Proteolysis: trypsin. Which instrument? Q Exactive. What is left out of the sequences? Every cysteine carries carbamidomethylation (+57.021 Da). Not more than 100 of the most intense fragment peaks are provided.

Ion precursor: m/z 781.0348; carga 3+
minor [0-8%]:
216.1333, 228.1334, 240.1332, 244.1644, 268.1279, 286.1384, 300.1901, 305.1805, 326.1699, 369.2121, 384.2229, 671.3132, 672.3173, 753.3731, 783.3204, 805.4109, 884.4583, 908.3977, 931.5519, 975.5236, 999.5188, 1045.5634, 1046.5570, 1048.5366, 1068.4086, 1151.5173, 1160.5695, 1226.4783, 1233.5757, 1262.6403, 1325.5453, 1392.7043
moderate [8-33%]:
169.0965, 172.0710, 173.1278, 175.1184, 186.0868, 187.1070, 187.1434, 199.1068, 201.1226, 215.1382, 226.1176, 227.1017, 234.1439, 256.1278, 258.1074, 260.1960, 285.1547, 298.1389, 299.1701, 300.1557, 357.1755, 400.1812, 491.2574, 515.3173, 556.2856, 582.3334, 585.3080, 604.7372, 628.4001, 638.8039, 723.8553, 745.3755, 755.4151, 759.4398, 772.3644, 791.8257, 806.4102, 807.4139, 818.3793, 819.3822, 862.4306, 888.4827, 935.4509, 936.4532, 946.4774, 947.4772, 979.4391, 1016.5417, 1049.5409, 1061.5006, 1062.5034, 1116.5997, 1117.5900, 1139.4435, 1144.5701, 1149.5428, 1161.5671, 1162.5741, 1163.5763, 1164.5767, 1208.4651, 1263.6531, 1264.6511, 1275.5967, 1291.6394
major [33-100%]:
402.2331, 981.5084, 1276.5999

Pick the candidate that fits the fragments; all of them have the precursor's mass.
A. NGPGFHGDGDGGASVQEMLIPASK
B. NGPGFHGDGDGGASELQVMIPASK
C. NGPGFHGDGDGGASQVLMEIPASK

A, peptide NGPGFHGDGDGGASVQEMLIPASK. Tally of matched b and y ions: 14 for A, 8 for B and 9 for C.

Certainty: confident
Peak identities:
| m/z | ion |
|---|---|
| 234.1439 | y2 |
| 305.1805 | y3 |
| 402.2331 | y4 |
| 515.3173 | y5 |
| 628.4001 | y6 |
| 759.4398 | y7 |
| 888.4827 | y8 |
| 1016.5417 | y9 |
| 172.0710 | b2 |
| 1068.4086 | b12 |
| 1139.4435 | b13 |
| 1226.4783 | b14 |
| 1325.5453 | b15 |
| 791.8257 | b17²⁺ |
| 216.1333 | y2-H2O |
| 384.2229 | y4-H2O |
| 999.5188 | y9-NH3 |
| 1208.4651 | b14-H2O |
| 604.7372 | b14-H2O²⁺ |
| 783.3204 | b17-NH3²⁺ |
| 186.0868 | internal-GGA |
| 256.1278 | internal-PAS |
| 357.1755 | internal-VQE |
| 369.2121 | internal-IPAS |